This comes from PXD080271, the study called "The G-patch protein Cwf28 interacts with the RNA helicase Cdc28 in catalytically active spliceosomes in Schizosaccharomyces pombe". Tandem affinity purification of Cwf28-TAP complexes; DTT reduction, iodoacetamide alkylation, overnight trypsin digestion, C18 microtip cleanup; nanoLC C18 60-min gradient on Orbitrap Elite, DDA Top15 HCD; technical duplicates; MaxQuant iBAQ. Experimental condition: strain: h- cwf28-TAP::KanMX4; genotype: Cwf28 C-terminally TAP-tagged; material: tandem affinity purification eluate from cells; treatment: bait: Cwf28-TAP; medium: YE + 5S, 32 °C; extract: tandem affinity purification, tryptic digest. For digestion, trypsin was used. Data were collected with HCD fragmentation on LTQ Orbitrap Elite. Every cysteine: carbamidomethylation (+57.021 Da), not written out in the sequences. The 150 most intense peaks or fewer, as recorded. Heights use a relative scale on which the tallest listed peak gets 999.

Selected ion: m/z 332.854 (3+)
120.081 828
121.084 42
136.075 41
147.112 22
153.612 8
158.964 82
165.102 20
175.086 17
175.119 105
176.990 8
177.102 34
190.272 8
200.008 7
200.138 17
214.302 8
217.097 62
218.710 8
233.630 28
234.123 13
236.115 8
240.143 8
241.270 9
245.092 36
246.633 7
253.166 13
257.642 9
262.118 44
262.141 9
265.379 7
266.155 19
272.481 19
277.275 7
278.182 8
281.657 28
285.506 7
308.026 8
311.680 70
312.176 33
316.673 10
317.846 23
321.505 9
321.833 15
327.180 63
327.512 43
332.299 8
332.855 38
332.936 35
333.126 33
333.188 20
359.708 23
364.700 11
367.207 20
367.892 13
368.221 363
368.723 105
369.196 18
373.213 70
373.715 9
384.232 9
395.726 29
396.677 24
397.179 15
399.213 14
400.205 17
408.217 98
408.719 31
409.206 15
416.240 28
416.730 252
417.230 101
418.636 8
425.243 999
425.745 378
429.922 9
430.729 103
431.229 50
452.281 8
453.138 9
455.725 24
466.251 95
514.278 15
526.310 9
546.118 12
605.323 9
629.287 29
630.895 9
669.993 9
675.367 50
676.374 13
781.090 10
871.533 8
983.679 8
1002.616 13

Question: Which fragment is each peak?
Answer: 175.12 -> y1 +R, 312.18 -> y2 +H, 369.20 -> y3 +G, 466.25 -> y4 +P, 233.63 -> y4++, 311.68 -> y5++ +R, 368.22 -> y6++ +I, 425.24 -> y7++ +N, 262.12 -> b2 +FN, 266.16 -> b4++ +IR, 605.32 -> y5-NH3, 359.71 -> y6-NH3++, 416.73 -> y7-NH3++, 245.09 -> b2-NH3, 514.28 -> b4-NH3, 257.64 -> b4-NH3++, 234.12 -> a2, 327.18 -> parent-NH3+++, 332.86 -> parent+++, 384.23 -> int NIR, 120.08 -> imm. F, 121.08 -> imm. F 13C, 327.51 -> parent-NH3+++ 13C, 333.19 -> parent+++ 13C, 368.72 -> y6++ 13C, 417.23 -> y7-NH3++ 13C, 425.75 -> y7++ 13C

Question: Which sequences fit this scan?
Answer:
1. FNIRPGHR: 0.99

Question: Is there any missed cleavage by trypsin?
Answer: The peptide contains none.

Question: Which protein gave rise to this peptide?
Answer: Pre-mRNA-splicing factor cwf26 (cwf26, O94417), residues 263 to 270.